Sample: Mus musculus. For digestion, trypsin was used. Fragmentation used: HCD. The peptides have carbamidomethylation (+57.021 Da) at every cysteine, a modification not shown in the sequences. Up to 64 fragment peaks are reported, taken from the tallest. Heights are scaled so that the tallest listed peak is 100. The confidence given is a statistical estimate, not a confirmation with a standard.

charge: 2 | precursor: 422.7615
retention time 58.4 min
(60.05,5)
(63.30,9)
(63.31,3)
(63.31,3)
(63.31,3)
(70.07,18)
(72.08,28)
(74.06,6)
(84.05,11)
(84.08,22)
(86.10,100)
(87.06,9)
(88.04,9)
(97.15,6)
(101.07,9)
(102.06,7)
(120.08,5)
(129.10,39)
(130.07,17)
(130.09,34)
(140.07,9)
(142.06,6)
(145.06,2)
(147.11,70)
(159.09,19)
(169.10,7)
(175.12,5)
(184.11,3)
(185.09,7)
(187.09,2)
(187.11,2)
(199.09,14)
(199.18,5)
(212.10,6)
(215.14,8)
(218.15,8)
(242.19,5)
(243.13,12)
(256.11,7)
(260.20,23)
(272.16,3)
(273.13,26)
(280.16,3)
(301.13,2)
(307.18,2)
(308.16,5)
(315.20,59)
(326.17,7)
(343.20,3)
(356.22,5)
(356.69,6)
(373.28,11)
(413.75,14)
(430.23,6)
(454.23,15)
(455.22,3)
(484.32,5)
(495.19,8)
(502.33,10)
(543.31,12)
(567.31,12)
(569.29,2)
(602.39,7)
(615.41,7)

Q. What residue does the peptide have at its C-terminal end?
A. K = lysine.

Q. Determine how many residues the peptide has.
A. 7 residues long.

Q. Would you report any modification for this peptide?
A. No, there is none to report.

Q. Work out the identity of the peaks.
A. 147.11 -> y1 +K | 260.20 -> y2 +L | 373.28 -> y3 +I | 502.33 -> y4 +E | 615.41 -> y5 +L | 343.20 -> b3 +QTL | 129.10 -> y1-H2O | 130.09 -> y1-NH3 | 242.19 -> y2-H2O | 484.32 -> y4-H2O | 212.10 -> b2-H2O | 326.17 -> b3-NH3 | 454.23 -> b4-H2O | 567.31 -> b5-H2O | 101.07 -> a1 | 315.20 -> a3 | 413.75 -> prec-H2O^2 | 215.14 -> internal TL | 243.13 -> internal LE | 356.22 -> internal LEI | 74.06 -> T immonium | 84.05 -> E-H2O immonium | 84.08 -> K-NH3 immonium | 86.10 -> L/I immonium | 102.06 -> E immonium

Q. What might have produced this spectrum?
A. QTLEILK [highly likely]

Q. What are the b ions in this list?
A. b3.

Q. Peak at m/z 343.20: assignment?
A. The peak at m/z 343.20 is assigned to b3, which represents the first 3 residues (QTL), charge 1+.

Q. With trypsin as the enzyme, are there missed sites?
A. Missed sites: 0.